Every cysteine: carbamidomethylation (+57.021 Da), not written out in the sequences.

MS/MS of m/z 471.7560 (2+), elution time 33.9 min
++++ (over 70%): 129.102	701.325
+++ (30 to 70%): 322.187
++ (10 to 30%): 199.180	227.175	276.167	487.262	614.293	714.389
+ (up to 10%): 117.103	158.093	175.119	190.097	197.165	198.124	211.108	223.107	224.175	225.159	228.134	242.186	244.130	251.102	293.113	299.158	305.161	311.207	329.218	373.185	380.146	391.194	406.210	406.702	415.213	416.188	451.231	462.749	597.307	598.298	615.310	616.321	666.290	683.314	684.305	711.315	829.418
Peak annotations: 175.119 [y1]; 322.187 [y2]; 451.231 [y3]; 614.293 [y4]; 701.325 [y5]; 829.418 [y6]; 415.213 [y6++]; 242.186 [b2]; 329.218 [b3]; 158.093 [y1-NH3]; 305.161 [y2-NH3]; 683.314 [y5-H2O]; 684.305 [y5-NH3]; 406.210 [y6-H2O++]; 406.702 [y6-NH3++]; 224.175 [b2-H2O]; 225.159 [b2-NH3]; 311.207 [b3-H2O]; 462.749 [p-H2O++]; 223.107 [internal-SY-CO]; 251.102 [internal-SY]; 293.113 [internal-YE]; 380.146 [internal-SYE]
Rank 1: LKSYEFR (99%)
PTMs: none | Elemental formula: C44H67N11O12 | Calculated mass: 941.4971 Da | Precursor mass error: +0.4 ppm | Protein: Dipeptidyl peptidase 3 (DPP3, Q9NY33) | Protein positions: 234-240 | Taxon: Homo sapiens | Order not fixed by the main ion series: none

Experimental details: Sample source (organism): Homo sapiens. Protease: trypsin. Fragmentation: HCD.